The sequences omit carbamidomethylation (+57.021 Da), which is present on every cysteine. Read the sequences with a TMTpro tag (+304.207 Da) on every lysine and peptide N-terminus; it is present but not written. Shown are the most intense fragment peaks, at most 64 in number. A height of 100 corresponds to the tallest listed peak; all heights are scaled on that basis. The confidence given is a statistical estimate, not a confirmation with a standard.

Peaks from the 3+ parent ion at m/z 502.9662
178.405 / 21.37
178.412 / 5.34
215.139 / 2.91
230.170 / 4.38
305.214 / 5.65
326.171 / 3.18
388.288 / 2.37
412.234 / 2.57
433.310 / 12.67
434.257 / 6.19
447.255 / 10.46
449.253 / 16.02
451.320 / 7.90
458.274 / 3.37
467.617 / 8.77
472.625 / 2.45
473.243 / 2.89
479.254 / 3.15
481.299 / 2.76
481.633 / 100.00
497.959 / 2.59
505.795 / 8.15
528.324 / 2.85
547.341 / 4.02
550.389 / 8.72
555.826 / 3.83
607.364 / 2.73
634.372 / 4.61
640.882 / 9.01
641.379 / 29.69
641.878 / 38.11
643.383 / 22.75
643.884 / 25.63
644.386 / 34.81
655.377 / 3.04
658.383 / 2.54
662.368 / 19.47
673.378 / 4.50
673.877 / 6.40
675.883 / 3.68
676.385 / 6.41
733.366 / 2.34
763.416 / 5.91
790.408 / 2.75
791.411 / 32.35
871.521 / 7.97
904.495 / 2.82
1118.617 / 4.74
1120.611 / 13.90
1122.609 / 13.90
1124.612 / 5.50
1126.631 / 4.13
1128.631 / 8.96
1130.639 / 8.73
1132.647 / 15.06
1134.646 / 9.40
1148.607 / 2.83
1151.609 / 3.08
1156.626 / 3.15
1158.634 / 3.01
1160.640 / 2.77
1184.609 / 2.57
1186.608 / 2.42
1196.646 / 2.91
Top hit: no peptide assigned
Neutral mass: 1505.877 Da

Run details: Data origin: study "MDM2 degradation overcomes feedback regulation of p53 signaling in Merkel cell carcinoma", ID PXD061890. Organism(s): Homo sapiens. The peptides come from proteins digested with trypsin. The peptide ions were fragmented by HCD; the mass spectrometer was Orbitrap Fusion Lumos.